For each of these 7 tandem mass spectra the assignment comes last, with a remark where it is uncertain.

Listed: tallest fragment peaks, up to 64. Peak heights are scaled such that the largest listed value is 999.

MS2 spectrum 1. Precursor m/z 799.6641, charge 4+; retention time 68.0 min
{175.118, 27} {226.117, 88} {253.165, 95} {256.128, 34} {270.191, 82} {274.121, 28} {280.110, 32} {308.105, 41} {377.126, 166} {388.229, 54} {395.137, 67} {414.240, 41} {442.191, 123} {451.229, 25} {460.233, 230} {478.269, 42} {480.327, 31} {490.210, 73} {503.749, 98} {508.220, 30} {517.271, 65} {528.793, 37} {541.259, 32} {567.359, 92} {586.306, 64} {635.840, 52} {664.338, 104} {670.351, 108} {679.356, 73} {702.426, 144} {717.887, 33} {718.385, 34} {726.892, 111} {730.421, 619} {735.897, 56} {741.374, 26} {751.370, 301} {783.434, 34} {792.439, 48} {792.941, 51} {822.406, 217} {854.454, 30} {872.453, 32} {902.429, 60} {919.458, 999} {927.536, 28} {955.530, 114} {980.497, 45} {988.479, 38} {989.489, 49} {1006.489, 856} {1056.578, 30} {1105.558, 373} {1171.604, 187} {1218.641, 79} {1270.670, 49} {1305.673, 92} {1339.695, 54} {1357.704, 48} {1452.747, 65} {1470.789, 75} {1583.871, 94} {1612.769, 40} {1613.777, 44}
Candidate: LRPLSYPQTDVSLIC[Carbamidomethyl]FSLVSPASFENVR
Est. probability: 0.75
Fragment assignments:
{175.118, 27}[y1] {226.117, 88}[internal PQ] {253.165, 95}[b2-NH3] {256.128, 34}[internal SPA] {270.191, 82}[b2] {274.121, 28}[internal IC[Carbamidomethyl]] {280.110, 32}[internal C[Carbamidomethyl]F-CO] {308.105, 41}[internal C[Carbamidomethyl]F] {377.126, 166}[internal C[Carbamidomethyl]FS-H2O] {388.229, 54}[y3] {395.137, 67}[internal C[Carbamidomethyl]FS] {414.240, 41}[b7^2+] {442.191, 123}[internal PQTD] {451.229, 25}[y8-H2O^2+] {460.233, 230}[y8^2+] {478.269, 42}[b8^2+] {480.327, 31}[b4] {490.210, 73}[?] {503.749, 98}[y9^2+] {508.220, 30}[internal IC[Carbamidomethyl]FS] {517.271, 65}[y4] {528.793, 37}[b9^2+] {541.259, 32}[internal PQTDV] {567.359, 92}[b5] {586.306, 64}[b10^2+] {635.840, 52}[b11^2+] {664.338, 104}[y5] {670.351, 108}[b12-H2O^2+] {679.356, 73}[b12^2+] {702.426, 144}[a6] {717.887, 33}[?] {718.385, 34}[?] {726.892, 111}[b13-H2O^2+] {730.421, 619}[b6] {735.897, 56}[b13^2+] {741.374, 26}[?] {751.370, 301}[y6] {783.434, 34}[b14-H2O^2+] {792.439, 48}[b14^2+] {792.941, 51}[b14^2+ M+1] {822.406, 217}[y7] {854.454, 30}[?] {872.453, 32}[b15^2+] {902.429, 60}[y8-NH3] {919.458, 999}[y8] {927.536, 28}[a8] {955.530, 114}[b8] {980.497, 45}[b17-H2O^2+] {988.479, 38}[y9-H2O] {989.489, 49}[?] {1006.489, 856}[y9] {1056.578, 30}[b9] {1105.558, 373}[y10] {1171.604, 187}[b10] {1218.641, 79}[y11] {1270.670, 49}[b11] {1305.673, 92}[y12] {1339.695, 54}[b12-H2O] {1357.704, 48}[b12] {1452.747, 65}[y13] {1470.789, 75}[b13] {1583.871, 94}[b14] {1612.769, 40}[y14] {1613.777, 44}[y14 M+1]

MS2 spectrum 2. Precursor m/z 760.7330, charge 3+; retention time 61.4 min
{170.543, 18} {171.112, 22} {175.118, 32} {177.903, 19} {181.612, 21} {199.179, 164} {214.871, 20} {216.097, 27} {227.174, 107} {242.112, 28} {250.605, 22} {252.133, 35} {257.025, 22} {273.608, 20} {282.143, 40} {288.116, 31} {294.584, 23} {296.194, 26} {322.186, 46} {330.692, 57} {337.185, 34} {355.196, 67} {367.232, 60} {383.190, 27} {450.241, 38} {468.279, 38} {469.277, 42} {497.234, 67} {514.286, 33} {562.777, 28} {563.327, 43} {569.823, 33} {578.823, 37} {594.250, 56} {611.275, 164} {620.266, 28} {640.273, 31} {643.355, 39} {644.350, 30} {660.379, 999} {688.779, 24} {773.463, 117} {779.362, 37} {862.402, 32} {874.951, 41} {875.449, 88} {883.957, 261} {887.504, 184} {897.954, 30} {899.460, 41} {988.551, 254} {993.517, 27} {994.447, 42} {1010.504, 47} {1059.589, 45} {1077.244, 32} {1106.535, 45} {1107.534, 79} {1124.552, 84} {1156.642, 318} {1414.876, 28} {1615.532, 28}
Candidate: LLSAT[Formyl]PPSSQNPATNIPLQFR
Est. probability: 0.50
Other contenders: LLSATPPS[Formyl]SQNPATNIPLQFR - 0.20; LLSATPPSS[Formyl]QNPATNIPLQFR - 0.20
Too few site-determining ions to place the modification firmly.
Fragment assignments (top candidate):
{170.543, 18}[?] {171.112, 22}[?] {175.118, 32}[y1] {177.903, 19}[?] {181.612, 21}[?] {199.179, 164}[a2] {214.871, 20}[?] {216.097, 27}[internal SQ] {227.174, 107}[b2] {242.112, 28}[?] {250.605, 22}[?] {252.133, 35}[?] {257.025, 22}[?] {273.608, 20}[?] {282.143, 40}[internal PPS] {288.116, 31}[internal SAT[Formyl]] {294.584, 23}[?] {296.194, 26}[b3-H2O] {322.186, 46}[y2] {330.692, 57}[y5^2+] {337.185, 34}[?] {355.196, 67}[?] {367.232, 60}[b4-H2O] {383.190, 27}[?] {450.241, 38}[y3] {468.279, 38}[?] {469.277, 42}[?] {497.234, 67}[internal PPSSQ] {514.286, 33}[b5] {562.777, 28}[?] {563.327, 43}[y4] {569.823, 33}[y10-H2O^2+] {578.823, 37}[y10^2+] {594.250, 56}[?] {611.275, 164}[internal PPSSQN] {620.266, 28}[?] {640.273, 31}[?] {643.355, 39}[y5-NH3] {644.350, 30}[?] {660.379, 999}[y5] {688.779, 24}[?] {773.463, 117}[y6] {779.362, 37}[?] {862.402, 32}[?] {874.951, 41}[y16-H2O^2+] {875.449, 88}[y16-NH3^2+] {883.957, 261}[y16^2+] {887.504, 184}[y7] {897.954, 30}[?] {899.460, 41}[?] {988.551, 254}[y8] {993.517, 27}[?] {994.447, 42}[?] {1010.504, 47}[b10] {1059.589, 45}[y9] {1077.244, 32}[?] {1106.535, 45}[b11-H2O] {1107.534, 79}[b11-NH3] {1124.552, 84}[b11] {1156.642, 318}[y10] {1414.876, 28}[?] {1615.532, 28}[?]

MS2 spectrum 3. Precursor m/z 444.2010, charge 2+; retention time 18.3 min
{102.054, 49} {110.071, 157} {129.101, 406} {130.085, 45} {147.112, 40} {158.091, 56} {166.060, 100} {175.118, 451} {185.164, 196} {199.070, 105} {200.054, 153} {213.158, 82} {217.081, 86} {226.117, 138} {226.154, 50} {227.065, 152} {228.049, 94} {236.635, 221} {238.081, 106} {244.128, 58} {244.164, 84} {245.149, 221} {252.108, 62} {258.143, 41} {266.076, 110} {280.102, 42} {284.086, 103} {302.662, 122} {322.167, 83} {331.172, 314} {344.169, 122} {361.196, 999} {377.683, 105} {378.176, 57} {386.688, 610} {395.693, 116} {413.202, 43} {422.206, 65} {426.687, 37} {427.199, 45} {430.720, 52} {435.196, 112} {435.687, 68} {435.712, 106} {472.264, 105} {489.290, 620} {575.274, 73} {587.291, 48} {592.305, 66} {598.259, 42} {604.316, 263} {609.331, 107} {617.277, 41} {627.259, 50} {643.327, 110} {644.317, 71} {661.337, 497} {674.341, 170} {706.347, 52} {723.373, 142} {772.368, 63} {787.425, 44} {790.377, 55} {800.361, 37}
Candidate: unidentified

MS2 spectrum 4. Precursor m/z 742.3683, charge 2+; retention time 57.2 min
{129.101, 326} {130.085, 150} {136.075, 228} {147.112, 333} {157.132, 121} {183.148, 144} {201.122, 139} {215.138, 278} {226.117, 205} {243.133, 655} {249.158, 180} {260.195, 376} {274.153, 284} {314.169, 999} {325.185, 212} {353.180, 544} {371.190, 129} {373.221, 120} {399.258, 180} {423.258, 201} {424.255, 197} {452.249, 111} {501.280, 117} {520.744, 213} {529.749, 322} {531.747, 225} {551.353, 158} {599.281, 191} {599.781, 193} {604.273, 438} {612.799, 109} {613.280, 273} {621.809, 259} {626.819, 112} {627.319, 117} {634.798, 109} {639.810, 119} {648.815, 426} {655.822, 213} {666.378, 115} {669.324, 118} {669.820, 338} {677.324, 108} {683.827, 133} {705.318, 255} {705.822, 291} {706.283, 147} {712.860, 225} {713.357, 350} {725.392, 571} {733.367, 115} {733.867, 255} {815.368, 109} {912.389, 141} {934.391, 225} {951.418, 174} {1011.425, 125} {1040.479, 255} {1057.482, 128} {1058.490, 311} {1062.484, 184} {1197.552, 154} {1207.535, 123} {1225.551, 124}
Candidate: IEAIPQIDKYLK, carrying an iron(III) ion in place of three protons (+52.911 Da) at an undetermined site
Est. probability: 0.90
Fragment assignments:
{129.101, 326}[y1-H2O] {130.085, 150}[y1-NH3] {136.075, 228}[imm. Y] {147.112, 333}[y1] {157.132, 121}[?] {183.148, 144}[?] {201.122, 139}[?] {215.138, 278}[a2] {226.117, 205}[?] {243.133, 655}[b2] {249.158, 180}[?] {260.195, 376}[y2] {274.153, 284}[?] {314.169, 999}[b3] {325.185, 212}[?] {353.180, 544}[?] {371.190, 129}[?] {373.221, 120}[?] {399.258, 180}[?] {423.258, 201}[y3] {424.255, 197}[?] {452.249, 111}[?] {501.280, 117}[?] {520.744, 213}[?] {529.749, 322}[?] {531.747, 225}[?] {551.353, 158}[y4] {599.281, 191}[?] {599.781, 193}[?] {604.273, 438}[?] {612.799, 109}[?] {613.280, 273}[?] {621.809, 259}[?] {626.819, 112}[?] {627.319, 117}[?] {634.798, 109}[?] {639.810, 119}[?] {648.815, 426}[?] {655.822, 213}[?] {666.378, 115}[?] {669.324, 118}[?] {669.820, 338}[?] {677.324, 108}[?] {683.827, 133}[?] {705.318, 255}[?] {705.822, 291}[?] {706.283, 147}[?] {712.860, 225}[?] {713.357, 350}[?] {725.392, 571}[?] {733.367, 115}[prec-H2O^2+] {733.867, 255}[?] {815.368, 109}[?] {912.389, 141}[?] {934.391, 225}[?] {951.418, 174}[?] {1011.425, 125}[?] {1040.479, 255}[?] {1057.482, 128}[y8] {1058.490, 311}[?] {1062.484, 184}[?] {1197.552, 154}[?] {1207.535, 123}[?] {1225.551, 124}[?]

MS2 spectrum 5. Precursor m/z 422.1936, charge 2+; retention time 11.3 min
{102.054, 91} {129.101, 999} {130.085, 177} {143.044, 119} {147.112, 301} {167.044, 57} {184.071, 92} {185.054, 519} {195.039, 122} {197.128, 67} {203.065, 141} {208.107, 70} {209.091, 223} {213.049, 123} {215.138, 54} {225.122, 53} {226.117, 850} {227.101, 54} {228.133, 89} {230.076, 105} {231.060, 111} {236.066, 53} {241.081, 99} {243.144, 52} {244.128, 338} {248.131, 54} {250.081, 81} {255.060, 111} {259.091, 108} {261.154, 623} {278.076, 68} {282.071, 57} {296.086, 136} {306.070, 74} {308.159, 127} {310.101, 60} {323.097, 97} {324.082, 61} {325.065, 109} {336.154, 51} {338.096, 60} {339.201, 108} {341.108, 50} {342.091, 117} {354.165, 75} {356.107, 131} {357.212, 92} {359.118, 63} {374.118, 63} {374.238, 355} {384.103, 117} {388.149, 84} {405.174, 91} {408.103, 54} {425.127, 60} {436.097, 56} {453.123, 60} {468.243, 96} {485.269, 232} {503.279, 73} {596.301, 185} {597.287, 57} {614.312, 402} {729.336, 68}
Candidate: NDE[Dehydrated]ELNK
Est. probability: 0.80
Other contenders: NDEE[Dehydrated]LNK - 0.10
Too few site-determining ions to place the modification firmly.
Fragment assignments (top candidate):
{102.054, 91}[imm. E] {129.101, 999}[y1-H2O] {130.085, 177}[y1-NH3] {143.044, 119}[?] {147.112, 301}[y1] {167.044, 57}[?] {184.071, 92}[?] {185.054, 519}[?] {195.039, 122}[?] {197.128, 67}[?] {203.065, 141}[?] {208.107, 70}[?] {209.091, 223}[?] {213.049, 123}[b2-NH3] {215.138, 54}[?] {225.122, 53}[?] {226.117, 850}[?] {227.101, 54}[?] {228.133, 89}[?] {230.076, 105}[b2] {231.060, 111}[?] {236.066, 53}[?] {241.081, 99}[?] {243.144, 52}[y2-H2O] {244.128, 338}[y2-NH3] {248.131, 54}[?] {250.081, 81}[?] {255.060, 111}[?] {259.091, 108}[?] {261.154, 623}[y2] {278.076, 68}[?] {282.071, 57}[?] {296.086, 136}[?] {306.070, 74}[?] {308.159, 127}[?] {310.101, 60}[?] {323.097, 97}[b3-H2O] {324.082, 61}[b3-NH3] {325.065, 109}[?] {336.154, 51}[internal E[Dehydrated]EL-H2O] {338.096, 60}[internal DE[Dehydrated]E-H2O] {339.201, 108}[?] {341.108, 50}[b3] {342.091, 117}[?] {354.165, 75}[internal E[Dehydrated]EL] {356.107, 131}[internal DE[Dehydrated]E] {357.212, 92}[y3-NH3] {359.118, 63}[?] {374.118, 63}[?] {374.238, 355}[y3] {384.103, 117}[?] {388.149, 84}[?] {405.174, 91}[?] {408.103, 54}[?] {425.127, 60}[?] {436.097, 56}[?] {453.123, 60}[b4-NH3] {468.243, 96}[?] {485.269, 232}[y4-H2O] {503.279, 73}[y4] {596.301, 185}[y5-H2O] {597.287, 57}[y5-NH3] {614.312, 402}[y5] {729.336, 68}[y6]

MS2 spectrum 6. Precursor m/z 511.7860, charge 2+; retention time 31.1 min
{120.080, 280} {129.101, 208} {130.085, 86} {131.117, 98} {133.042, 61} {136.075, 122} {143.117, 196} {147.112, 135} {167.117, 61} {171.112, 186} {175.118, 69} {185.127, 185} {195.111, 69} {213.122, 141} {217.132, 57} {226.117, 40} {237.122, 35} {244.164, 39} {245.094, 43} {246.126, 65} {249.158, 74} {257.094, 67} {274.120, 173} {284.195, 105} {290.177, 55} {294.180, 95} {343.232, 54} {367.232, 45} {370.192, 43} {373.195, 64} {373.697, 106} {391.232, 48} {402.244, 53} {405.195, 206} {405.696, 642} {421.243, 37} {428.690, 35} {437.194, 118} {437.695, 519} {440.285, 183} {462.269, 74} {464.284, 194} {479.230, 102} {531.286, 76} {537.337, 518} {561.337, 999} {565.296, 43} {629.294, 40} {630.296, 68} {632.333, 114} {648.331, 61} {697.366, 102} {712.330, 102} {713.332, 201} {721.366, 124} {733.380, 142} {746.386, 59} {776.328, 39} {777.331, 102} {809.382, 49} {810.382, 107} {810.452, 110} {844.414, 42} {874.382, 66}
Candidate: [Acetyl]-AVLC[Carbamidomethyl]PPPVK
Est. probability: 0.85
Fragment assignments:
{120.080, 280}[?] {129.101, 208}[y1-H2O] {130.085, 86}[y1-NH3] {131.117, 98}[?] {133.042, 61}[imm. C(cam)] {136.075, 122}[?] {143.117, 196}[?] {147.112, 135}[y1] {167.117, 61}[?] {171.112, 186}[?] {175.118, 69}[?] {185.127, 185}[a2] {195.111, 69}[b2-H2O] {213.122, 141}[b2] {217.132, 57}[?] {226.117, 40}[?] {237.122, 35}[?] {244.164, 39}[?] {245.094, 43}[?] {246.126, 65}[?] {249.158, 74}[?] {257.094, 67}[?] {274.120, 173}[?] {284.195, 105}[?] {290.177, 55}[?] {294.180, 95}[?] {343.232, 54}[y3] {367.232, 45}[?] {370.192, 43}[?] {373.195, 64}[?] {373.697, 106}[?] {391.232, 48}[?] {402.244, 53}[?] {405.195, 206}[?] {405.696, 642}[?] {421.243, 37}[?] {428.690, 35}[?] {437.194, 118}[?] {437.695, 519}[?] {440.285, 183}[y4] {462.269, 74}[?] {464.284, 194}[?] {479.230, 102}[?] {531.286, 76}[?] {537.337, 518}[y5] {561.337, 999}[?] {565.296, 43}[?] {629.294, 40}[?] {630.296, 68}[?] {632.333, 114}[?] {648.331, 61}[?] {697.366, 102}[y6] {712.330, 102}[?] {713.332, 201}[?] {721.366, 124}[?] {733.380, 142}[?] {746.386, 59}[?] {776.328, 39}[?] {777.331, 102}[?] {809.382, 49}[?] {810.382, 107}[?] {810.452, 110}[y7] {844.414, 42}[?] {874.382, 66}[?]

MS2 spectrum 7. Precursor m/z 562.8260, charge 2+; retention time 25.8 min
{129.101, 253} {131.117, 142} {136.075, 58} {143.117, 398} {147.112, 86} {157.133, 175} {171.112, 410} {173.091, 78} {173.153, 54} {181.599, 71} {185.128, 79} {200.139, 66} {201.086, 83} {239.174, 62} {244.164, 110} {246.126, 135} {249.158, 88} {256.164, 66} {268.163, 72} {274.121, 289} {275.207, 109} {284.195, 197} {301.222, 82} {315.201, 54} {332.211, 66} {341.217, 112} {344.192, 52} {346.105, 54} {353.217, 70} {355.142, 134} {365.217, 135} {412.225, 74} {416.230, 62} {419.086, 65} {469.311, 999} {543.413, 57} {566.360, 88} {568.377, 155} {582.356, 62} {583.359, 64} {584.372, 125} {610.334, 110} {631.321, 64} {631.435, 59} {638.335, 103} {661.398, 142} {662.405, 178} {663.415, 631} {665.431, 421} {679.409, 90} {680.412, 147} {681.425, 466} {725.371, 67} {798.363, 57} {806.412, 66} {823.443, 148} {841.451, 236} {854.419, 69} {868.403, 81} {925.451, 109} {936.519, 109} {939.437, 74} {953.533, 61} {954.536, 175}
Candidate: AVLC[Carbamidomethyl]PPP[Oxidation]VKK
Est. probability: 0.45
Other contenders: AVLC[Carbamidomethyl]PP[Oxidation]PVKK - 0.20; AVLC[Carbamidomethyl]P[Oxidation]PPVKK - 0.10
Too few site-determining ions to place the modification firmly.
Fragment assignments (top candidate):
{129.101, 253}[y1-H2O] {131.117, 142}[?] {136.075, 58}[?] {143.117, 398}[a2] {147.112, 86}[y1] {157.133, 175}[?] {171.112, 410}[b2] {173.091, 78}[?] {173.153, 54}[?] {181.599, 71}[?] {185.128, 79}[?] {200.139, 66}[?] {201.086, 83}[?] {239.174, 62}[?] {244.164, 110}[?] {246.126, 135}[?] {249.158, 88}[?] {256.164, 66}[?] {268.163, 72}[?] {274.121, 289}[?] {275.207, 109}[y2] {284.195, 197}[b3] {301.222, 82}[?] {315.201, 54}[?] {332.211, 66}[?] {341.217, 112}[y6^2+] {344.192, 52}[?] {346.105, 54}[?] {353.217, 70}[?] {355.142, 134}[internal C[Carbamidomethyl]PP] {365.217, 135}[?] {412.225, 74}[?] {416.230, 62}[?] {419.086, 65}[?] {469.311, 999}[y4-H2O] {543.413, 57}[?] {566.360, 88}[?] {568.377, 155}[?] {582.356, 62}[?] {583.359, 64}[?] {584.372, 125}[y5] {610.334, 110}[a6] {631.321, 64}[?] {631.435, 59}[?] {638.335, 103}[b6] {661.398, 142}[?] {662.405, 178}[?] {663.415, 631}[?] {665.431, 421}[?] {679.409, 90}[?] {680.412, 147}[?] {681.425, 466}[y6] {725.371, 67}[?] {798.363, 57}[?] {806.412, 66}[?] {823.443, 148}[?] {841.451, 236}[y7] {854.419, 69}[?] {868.403, 81}[?] {925.451, 109}[?] {936.519, 109}[?] {939.437, 74}[?] {953.533, 61}[?] {954.536, 175}[y8]

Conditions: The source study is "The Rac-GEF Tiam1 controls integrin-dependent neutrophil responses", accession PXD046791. The sample analysed here came from Mus musculus. The study asks how the Rac-GEF Tiam1 controls neutrophil adhesion, migration and effector responses. Proteins binding nucleotide-free GST-Rac1-G15A were pulled down from fMLP-stimulated wild type and Tiam1 knockout mouse neutrophils and identified by mass spectrometry. Experimental condition: material: neutrophils; treatment: fMLP; bait GST-Rac1-G15A; extract: GST-Rac1-G15A pull-down, high-pH reversed-phase fractions. For digestion, trypsin was used. Tandem mass spectra were obtained on Orbitrap Fusion Lumos by means of HCD fragmentation.